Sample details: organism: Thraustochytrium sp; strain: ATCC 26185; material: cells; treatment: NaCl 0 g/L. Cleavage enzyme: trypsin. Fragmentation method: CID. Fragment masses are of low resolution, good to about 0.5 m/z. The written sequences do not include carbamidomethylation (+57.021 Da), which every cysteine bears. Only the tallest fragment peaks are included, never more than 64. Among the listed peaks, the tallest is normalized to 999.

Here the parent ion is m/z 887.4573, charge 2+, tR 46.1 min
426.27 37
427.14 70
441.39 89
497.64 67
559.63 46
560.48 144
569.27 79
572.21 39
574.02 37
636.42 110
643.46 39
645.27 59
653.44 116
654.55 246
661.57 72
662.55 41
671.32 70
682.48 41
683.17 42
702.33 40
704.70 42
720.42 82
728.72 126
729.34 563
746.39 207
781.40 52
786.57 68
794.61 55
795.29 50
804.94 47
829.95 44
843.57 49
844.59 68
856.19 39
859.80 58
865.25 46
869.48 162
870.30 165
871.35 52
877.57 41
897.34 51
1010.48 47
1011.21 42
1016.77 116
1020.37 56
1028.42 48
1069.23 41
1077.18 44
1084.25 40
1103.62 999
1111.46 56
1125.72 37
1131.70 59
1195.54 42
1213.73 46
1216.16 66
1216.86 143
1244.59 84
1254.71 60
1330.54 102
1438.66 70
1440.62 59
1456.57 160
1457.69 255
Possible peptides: {"QTDVNLPFITADASGPK": "90%"}
Formula: C78H124N20O27
Share of listed intensity explained: 40%
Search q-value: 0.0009
Precursor neutral mass: 1772.900 Da
Matched peaks: 1103.62 y11, 729.34 y8-NH3, 746.39 y8, 1216.86 y12, 653.44 b6-H2O, 1330.54 y13, 671.32 b6, 427.14 b4-NH3, 645.27 y7, 1028.42 b9, 1010.48 b9-H2O, 643.46 a6, 426.27 b4-H2O